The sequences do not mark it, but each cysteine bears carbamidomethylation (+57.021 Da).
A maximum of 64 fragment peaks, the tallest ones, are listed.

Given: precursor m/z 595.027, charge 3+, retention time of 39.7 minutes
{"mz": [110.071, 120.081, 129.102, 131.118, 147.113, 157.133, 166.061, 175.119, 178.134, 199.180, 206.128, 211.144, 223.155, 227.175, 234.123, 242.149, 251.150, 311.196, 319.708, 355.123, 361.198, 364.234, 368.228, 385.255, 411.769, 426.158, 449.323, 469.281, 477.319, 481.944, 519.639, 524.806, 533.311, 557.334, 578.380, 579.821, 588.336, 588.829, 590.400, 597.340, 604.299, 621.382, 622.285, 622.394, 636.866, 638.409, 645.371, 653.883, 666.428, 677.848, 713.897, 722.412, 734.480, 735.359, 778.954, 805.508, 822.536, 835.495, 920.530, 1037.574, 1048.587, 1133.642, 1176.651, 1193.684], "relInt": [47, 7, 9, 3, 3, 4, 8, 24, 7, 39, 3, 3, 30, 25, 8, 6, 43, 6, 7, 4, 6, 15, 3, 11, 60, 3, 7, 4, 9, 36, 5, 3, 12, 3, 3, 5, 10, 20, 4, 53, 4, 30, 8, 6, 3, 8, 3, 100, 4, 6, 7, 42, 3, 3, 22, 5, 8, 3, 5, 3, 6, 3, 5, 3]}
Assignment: LLLHLQQDALPRPLR 99%
Molecular formula: C81H139N25O20 | Calculated mass: 1782.0628 Da | Cleavages seen: 11 of 14 | Neutral mass: 1782.059 Da | Residues whose order the peaks leave open: A9-L10, P11-R12, P13-L14
Peak identities: y1 at 175.119; y3 at 385.255; y5 at 638.409; y5^2 at 319.708; y7 at 822.536; y7^2 at 411.769; y8^2 at 469.281; y9^2 at 533.311; y10 at 1193.684; y10^2 at 597.340; y11^2 at 653.883; y12^2 at 722.412; y12^3 at 481.944; y13^2 at 778.954; y13^3 at 519.639; y14^2 at 835.495; y14^3 at 557.334; b2 at 227.175; b4 at 477.319; b5 at 590.400; y3-NH3 at 368.228; y5-NH3 at 621.382; y5-NH3^2 at 311.196; y7-NH3 at 805.508; y8-NH3 at 920.530; y9-NH3 at 1048.587; y10-NH3 at 1176.651; y10-H2O^2 at 588.336; y10-NH3^2 at 588.829; y11-NH3^2 at 645.371; y12-NH3^2 at 713.897; a2 at 199.180; a4 at 449.323; LP internal at 211.144; LH-CO internal at 223.155; LQ internal at 242.149; LH internal at 251.150; LLH internal at 364.234; imm. H at 110.071

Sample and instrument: Fragmentation was carried out by HCD. Sample: chemically synthesised peptides.